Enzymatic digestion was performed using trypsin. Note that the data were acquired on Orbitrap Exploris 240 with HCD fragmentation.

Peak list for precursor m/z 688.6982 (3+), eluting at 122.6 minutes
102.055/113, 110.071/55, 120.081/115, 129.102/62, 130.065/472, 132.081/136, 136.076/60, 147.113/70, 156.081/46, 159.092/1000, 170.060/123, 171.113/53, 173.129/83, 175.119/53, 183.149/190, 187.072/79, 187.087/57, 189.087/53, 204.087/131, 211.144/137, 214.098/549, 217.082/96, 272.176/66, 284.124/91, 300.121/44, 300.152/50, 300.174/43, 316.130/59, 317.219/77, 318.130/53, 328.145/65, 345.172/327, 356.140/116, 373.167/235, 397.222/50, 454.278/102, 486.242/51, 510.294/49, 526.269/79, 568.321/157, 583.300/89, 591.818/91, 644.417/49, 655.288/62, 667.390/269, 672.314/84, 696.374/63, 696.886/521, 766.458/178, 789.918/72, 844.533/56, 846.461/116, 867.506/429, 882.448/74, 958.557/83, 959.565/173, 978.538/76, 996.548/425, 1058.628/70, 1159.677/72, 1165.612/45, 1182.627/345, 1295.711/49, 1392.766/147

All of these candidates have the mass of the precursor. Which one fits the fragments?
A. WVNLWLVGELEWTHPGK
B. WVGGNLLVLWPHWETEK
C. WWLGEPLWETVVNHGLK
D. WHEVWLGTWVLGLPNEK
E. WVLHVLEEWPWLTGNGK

C (WWLGEPLWETVVNHGLK). b and y ions matched to peaks: 2 for A, 1 for B, 18 for C, 1 for D and 1 for E.

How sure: confident, 99%
Ions assigned: 147.113 = y1; 317.219 = y3; 454.278 = y4; 568.321 = y5; 667.390 = y6; 766.458 = y7; 867.506 = y8; 996.548 = y9; 1182.627 = y10; 591.818 = y10^2; 1295.711 = y11; 1392.766 = y12; 696.886 = y12^2; 789.918 = y14^2; 846.461 = y15^2; 373.167 = b2; 672.314 = b5; 882.448 = b7; 129.102 = y1-H2O; 978.538 = y9-H2O; 1165.612 = y10-NH3; 583.300 = y10-NH3^2; 345.172 = a2; 171.113 = LG internal; 183.149 = PL-CO internal; 187.072 = GE internal; 211.144 = PL internal; 284.124 = GEP internal; 316.130 = WE internal; 397.222 = PLW internal; 526.269 = EPLW internal; 102.055 = imm E; 110.071 = imm H; 159.092 = imm W